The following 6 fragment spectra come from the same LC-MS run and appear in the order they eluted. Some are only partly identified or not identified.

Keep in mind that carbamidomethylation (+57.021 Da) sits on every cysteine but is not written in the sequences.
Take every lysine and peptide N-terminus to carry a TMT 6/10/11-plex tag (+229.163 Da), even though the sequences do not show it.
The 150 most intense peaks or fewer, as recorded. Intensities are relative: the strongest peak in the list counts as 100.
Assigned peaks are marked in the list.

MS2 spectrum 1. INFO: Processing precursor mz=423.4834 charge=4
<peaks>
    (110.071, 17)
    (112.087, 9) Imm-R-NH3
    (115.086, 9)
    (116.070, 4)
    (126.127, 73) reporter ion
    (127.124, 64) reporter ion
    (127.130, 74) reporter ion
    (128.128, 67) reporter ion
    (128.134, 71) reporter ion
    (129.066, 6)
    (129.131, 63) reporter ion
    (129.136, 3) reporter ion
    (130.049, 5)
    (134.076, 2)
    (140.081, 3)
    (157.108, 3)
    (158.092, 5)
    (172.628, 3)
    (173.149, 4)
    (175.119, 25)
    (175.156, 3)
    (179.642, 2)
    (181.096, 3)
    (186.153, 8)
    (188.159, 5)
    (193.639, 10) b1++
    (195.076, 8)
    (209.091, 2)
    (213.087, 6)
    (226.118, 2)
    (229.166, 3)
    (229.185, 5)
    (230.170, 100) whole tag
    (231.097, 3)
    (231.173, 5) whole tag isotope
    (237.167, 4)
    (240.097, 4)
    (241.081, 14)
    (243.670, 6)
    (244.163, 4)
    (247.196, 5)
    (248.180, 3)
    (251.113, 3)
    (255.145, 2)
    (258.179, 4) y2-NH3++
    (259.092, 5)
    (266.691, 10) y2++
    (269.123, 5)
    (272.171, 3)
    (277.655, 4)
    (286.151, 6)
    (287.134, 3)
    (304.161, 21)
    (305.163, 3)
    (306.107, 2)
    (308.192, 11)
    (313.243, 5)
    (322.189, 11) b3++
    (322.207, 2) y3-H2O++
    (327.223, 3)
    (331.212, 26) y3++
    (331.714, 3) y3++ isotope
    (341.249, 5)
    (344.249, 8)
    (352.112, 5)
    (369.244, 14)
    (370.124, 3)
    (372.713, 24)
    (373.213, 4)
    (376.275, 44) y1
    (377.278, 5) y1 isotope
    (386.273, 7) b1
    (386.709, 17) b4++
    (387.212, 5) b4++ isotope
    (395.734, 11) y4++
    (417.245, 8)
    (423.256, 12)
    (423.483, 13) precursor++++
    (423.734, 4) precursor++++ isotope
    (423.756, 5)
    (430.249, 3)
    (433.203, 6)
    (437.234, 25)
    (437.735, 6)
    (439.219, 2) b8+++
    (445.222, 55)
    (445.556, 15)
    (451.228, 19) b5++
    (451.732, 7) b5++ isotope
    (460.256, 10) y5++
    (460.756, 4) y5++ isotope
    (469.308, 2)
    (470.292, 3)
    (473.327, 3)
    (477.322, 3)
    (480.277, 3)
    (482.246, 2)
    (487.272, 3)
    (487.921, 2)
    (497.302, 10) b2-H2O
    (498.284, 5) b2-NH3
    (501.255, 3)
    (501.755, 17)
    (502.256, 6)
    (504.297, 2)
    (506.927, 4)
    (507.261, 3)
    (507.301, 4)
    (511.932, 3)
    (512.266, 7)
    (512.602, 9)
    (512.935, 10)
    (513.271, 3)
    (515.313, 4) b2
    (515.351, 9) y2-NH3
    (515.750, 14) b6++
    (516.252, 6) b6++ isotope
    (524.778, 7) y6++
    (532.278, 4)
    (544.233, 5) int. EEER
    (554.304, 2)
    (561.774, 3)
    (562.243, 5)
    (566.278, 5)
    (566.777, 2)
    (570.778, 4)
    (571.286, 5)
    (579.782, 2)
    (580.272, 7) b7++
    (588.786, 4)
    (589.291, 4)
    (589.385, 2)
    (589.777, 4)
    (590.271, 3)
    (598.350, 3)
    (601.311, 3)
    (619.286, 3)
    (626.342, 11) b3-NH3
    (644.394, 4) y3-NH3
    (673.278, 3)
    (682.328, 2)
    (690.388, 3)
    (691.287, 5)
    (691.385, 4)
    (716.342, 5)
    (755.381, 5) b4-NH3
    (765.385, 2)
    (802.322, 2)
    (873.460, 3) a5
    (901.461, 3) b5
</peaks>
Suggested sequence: RQ[Deamidated]QEEEERK - 0.90; alternatively RQQ[Deamidated]EEEERK - 0.05
Localization is not certain.
Molecular formula: C64[13C]8H121N19[15N]2O25 | Monoisotopic mass: 1689.9052 Da | Intensity explained: 57% | From protein: Spectrin beta chain, non-erythrocytic 1 (SPTBN1, Q01082) | Location: 2089-2097

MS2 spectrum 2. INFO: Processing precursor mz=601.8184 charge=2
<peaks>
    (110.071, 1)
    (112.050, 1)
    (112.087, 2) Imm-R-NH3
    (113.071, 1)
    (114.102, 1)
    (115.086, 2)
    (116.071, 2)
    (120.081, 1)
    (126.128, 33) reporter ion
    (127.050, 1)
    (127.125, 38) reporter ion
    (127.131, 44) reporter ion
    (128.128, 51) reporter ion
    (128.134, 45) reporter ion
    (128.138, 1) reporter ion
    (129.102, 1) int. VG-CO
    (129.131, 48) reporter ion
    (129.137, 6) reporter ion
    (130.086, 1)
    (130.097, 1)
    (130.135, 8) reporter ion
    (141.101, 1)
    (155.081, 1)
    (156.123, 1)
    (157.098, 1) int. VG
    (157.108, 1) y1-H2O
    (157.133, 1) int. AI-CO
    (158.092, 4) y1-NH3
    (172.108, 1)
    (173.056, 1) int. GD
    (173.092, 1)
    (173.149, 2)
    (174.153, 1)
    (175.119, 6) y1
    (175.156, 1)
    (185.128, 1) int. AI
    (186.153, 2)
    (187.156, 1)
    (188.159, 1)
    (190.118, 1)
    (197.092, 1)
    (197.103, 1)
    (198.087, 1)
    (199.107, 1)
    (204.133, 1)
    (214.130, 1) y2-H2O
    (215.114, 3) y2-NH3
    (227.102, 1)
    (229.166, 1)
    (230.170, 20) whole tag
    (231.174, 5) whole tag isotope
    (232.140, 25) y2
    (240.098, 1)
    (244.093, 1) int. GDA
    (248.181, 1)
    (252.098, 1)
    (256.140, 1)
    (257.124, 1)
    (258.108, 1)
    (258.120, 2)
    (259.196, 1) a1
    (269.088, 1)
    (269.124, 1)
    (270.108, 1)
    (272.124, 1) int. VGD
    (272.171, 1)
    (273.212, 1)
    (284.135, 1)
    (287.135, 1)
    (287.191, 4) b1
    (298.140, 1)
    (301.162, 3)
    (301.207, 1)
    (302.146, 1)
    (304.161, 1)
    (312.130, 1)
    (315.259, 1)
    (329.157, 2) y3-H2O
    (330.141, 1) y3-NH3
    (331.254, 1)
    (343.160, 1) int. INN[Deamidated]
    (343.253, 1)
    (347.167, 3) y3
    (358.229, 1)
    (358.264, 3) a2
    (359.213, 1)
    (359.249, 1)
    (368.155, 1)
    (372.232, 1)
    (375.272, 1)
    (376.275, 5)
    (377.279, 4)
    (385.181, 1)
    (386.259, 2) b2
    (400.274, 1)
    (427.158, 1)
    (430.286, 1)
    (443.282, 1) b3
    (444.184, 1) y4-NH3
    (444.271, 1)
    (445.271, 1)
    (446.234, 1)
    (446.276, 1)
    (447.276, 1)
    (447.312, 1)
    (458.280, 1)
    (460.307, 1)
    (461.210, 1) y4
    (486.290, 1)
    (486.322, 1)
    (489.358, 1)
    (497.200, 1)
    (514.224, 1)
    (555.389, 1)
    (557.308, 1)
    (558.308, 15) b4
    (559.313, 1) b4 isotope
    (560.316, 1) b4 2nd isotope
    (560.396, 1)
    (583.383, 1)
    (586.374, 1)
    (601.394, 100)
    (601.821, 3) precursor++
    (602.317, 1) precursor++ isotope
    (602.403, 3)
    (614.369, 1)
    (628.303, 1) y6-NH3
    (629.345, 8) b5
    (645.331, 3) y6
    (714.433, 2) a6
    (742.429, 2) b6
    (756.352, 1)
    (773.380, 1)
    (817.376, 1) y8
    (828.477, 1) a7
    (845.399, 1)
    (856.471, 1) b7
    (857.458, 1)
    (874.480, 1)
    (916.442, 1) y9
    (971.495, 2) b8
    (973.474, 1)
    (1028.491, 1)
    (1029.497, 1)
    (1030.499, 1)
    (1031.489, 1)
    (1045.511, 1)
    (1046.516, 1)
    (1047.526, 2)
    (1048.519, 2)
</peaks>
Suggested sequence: GVGDAINN[Deamidated]GR - 0.99
Molecular formula: C46[13C]4H84N15[15N]O18 | Monoisotopic mass: 1201.6254 Da | Intensity explained: 70% | From protein: Laminin subunit alpha-3 (LAMA3, Q16787) | Location: 2669-2678

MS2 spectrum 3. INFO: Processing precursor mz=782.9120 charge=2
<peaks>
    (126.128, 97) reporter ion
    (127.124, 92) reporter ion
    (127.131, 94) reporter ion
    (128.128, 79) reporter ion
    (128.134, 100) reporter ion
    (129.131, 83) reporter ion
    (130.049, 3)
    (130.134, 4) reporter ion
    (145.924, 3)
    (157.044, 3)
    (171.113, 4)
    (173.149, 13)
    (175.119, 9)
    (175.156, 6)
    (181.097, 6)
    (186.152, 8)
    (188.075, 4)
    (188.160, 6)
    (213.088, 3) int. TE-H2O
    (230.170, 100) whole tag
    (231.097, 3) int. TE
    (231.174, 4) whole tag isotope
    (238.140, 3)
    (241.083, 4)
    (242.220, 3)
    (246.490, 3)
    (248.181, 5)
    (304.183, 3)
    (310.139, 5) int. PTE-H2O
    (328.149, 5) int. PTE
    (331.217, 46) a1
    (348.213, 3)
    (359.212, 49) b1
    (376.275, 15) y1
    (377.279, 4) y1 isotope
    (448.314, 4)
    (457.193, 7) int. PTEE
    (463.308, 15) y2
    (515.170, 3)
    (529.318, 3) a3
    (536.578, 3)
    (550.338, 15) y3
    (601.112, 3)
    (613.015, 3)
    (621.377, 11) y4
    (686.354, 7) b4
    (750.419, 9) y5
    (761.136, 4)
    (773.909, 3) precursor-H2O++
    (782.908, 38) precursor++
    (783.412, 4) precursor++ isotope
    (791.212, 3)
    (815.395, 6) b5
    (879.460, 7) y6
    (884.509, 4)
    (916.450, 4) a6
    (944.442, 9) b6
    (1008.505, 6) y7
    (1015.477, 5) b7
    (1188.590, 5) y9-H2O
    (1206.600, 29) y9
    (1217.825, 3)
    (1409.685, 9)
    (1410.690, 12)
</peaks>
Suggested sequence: Q[Deamidated]PTEEEASSK - 0.99
Molecular formula: C60[13C]8H111N13[15N]2O26 | Monoisotopic mass: 1563.8034 Da | Intensity explained: 87% | From protein: Splicing factor 3A subunit 1 (SF3A1, Q15459) | Location: 21-30

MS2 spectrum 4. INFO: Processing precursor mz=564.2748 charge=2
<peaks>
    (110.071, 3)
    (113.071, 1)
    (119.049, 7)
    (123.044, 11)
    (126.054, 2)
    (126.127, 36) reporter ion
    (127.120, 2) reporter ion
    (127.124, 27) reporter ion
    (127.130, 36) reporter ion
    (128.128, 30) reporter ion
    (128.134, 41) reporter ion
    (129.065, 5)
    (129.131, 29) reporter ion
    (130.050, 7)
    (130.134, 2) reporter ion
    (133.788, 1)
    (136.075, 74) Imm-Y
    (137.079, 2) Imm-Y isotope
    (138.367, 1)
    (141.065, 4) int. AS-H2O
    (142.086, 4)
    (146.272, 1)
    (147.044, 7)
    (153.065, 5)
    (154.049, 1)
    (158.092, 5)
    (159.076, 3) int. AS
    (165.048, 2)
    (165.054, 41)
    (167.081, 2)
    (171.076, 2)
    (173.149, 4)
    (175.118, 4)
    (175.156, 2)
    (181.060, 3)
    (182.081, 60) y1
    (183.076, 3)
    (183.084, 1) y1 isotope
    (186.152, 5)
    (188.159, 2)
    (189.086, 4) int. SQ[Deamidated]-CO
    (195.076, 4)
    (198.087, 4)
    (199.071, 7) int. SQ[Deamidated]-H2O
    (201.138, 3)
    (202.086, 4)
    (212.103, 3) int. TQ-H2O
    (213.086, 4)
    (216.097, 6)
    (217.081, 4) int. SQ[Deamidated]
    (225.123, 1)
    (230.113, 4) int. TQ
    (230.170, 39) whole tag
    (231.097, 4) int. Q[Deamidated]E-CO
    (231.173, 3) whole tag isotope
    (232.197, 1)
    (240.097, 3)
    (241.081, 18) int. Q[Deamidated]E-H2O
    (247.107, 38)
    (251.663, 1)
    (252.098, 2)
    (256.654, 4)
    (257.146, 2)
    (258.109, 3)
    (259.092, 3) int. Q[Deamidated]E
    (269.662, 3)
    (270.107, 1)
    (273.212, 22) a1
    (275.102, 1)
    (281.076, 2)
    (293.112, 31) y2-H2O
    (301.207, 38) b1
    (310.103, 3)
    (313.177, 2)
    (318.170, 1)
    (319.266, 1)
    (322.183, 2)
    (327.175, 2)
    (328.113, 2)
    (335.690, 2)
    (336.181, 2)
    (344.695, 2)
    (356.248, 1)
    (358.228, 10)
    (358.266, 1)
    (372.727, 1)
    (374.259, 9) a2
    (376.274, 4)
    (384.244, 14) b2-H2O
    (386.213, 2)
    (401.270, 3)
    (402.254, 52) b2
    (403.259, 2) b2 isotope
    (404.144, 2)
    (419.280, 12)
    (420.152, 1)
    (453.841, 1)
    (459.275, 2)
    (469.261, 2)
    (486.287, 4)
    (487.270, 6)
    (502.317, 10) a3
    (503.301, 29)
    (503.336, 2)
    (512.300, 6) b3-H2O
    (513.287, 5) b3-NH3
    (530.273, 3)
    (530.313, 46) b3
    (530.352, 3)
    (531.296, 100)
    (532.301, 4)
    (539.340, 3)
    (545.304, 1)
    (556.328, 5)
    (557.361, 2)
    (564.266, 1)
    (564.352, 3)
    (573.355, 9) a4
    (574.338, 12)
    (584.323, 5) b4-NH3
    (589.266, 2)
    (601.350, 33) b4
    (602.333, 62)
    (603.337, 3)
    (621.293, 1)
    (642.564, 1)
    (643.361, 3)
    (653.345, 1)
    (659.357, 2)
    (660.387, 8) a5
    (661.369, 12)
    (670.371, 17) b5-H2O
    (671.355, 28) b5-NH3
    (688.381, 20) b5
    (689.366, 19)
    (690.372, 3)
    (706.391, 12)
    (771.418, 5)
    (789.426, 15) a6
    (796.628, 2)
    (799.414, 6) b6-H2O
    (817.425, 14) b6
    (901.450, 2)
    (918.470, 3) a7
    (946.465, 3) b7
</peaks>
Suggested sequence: ATQASQ[Deamidated]EY - 0.95
Molecular formula: C45[13C]4H75N10[15N]O19 | Monoisotopic mass: 1126.5345 Da | Intensity explained: 59% | From protein: Histone H2AX (H2AX, P16104) | Location: 136-143

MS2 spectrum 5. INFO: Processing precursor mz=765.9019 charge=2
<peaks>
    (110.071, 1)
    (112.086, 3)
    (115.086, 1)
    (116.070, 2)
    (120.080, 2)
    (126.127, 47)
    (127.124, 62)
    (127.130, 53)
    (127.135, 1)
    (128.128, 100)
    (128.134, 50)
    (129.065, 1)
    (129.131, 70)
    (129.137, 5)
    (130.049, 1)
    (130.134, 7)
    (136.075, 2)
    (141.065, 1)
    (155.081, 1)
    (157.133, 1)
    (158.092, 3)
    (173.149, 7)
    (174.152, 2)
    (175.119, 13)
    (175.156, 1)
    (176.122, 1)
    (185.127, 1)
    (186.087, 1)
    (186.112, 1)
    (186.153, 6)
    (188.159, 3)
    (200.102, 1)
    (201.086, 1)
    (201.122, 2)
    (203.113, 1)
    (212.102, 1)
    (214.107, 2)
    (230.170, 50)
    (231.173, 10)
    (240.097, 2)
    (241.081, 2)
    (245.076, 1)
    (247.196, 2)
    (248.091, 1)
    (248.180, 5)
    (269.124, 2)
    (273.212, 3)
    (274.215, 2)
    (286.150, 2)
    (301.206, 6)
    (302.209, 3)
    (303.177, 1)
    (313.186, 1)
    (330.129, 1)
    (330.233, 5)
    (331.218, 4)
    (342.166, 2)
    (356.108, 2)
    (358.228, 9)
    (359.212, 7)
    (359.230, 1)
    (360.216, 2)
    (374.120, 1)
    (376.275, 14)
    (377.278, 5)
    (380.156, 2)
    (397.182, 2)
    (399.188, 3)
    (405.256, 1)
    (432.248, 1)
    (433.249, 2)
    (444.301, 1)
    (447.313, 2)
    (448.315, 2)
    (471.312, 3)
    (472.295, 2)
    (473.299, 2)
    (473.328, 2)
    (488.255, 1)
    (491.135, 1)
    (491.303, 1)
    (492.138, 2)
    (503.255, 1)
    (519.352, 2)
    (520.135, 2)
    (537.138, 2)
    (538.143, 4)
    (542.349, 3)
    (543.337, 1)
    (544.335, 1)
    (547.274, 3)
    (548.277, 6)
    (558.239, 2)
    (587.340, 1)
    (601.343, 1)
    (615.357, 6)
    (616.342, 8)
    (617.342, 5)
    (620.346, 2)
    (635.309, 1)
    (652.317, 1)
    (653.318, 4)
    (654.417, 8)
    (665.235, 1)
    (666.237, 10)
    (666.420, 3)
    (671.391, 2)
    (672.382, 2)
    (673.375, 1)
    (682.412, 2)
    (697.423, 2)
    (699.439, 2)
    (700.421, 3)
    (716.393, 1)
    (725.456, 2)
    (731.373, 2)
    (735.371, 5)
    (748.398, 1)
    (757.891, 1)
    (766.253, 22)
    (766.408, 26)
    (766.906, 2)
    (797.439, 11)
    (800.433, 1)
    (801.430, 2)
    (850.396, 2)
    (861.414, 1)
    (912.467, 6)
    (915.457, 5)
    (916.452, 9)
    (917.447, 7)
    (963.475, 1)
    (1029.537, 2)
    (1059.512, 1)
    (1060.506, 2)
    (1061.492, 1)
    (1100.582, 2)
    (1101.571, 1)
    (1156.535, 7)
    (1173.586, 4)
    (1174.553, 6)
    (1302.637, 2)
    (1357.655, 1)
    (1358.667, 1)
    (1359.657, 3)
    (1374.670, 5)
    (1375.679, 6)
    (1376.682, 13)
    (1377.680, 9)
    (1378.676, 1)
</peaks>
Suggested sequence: no reliable match

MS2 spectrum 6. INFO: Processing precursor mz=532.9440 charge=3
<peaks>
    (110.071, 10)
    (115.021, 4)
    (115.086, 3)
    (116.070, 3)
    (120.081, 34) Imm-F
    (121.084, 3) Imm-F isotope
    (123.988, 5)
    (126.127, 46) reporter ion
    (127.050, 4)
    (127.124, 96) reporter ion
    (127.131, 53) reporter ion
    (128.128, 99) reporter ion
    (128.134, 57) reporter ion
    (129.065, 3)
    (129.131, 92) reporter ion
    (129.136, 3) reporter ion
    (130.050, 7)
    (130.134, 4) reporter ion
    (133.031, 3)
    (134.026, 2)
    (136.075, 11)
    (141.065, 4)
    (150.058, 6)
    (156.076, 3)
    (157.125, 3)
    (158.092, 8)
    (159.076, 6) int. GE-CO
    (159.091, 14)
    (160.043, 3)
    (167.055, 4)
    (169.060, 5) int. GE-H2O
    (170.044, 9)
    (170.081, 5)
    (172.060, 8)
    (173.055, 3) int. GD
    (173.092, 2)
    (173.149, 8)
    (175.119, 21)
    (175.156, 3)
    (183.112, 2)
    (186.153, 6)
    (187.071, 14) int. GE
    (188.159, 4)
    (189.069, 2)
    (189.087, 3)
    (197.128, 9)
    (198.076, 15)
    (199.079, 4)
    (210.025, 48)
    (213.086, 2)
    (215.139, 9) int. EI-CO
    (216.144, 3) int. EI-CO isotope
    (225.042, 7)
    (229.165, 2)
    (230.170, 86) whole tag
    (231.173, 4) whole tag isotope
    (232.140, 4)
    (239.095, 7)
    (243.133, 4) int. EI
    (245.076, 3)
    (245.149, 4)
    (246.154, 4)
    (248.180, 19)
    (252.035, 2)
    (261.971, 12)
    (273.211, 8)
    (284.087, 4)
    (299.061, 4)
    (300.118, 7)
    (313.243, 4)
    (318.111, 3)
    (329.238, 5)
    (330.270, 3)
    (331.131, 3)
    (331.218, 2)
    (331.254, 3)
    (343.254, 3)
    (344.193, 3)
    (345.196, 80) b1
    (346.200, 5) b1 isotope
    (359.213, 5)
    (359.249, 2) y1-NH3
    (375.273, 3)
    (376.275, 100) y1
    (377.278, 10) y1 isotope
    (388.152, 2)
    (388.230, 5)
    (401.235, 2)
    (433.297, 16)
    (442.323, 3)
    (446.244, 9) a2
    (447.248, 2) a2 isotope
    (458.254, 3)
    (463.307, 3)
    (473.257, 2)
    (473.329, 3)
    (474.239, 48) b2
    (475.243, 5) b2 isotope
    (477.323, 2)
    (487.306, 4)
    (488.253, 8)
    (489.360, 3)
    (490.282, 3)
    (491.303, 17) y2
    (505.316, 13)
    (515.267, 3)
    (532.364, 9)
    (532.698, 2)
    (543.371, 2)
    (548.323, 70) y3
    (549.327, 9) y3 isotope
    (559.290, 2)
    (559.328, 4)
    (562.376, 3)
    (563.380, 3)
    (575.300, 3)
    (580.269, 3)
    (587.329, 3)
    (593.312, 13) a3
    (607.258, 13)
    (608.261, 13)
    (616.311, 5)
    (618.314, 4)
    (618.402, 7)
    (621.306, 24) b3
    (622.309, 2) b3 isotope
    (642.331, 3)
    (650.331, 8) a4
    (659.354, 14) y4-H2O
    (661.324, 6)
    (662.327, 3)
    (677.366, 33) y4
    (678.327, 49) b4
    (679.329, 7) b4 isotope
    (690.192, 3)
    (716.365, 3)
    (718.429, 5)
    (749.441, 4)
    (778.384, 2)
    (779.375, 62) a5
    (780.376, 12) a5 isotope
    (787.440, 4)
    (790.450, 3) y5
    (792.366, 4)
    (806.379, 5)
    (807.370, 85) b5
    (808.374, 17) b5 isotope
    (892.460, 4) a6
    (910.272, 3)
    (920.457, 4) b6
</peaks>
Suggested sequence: N[Deamidated]EFGEIQ[Deamidated]GDK - 0.99
Molecular formula: C64[13C]8H111N13[15N]2O25 | Monoisotopic mass: 1595.8085 Da | Intensity explained: 70% | From protein: Protein-glutamine gamma-glutamyltransferase 2 (TGM2, P21980) | Location: 318-327

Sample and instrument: Derived from Homo sapiens. The sample: strain: HuCCT1; material: biliary tract cancer cells; extract: whole proteome. Cleaved with trypsin. Recorded on Q Exactive.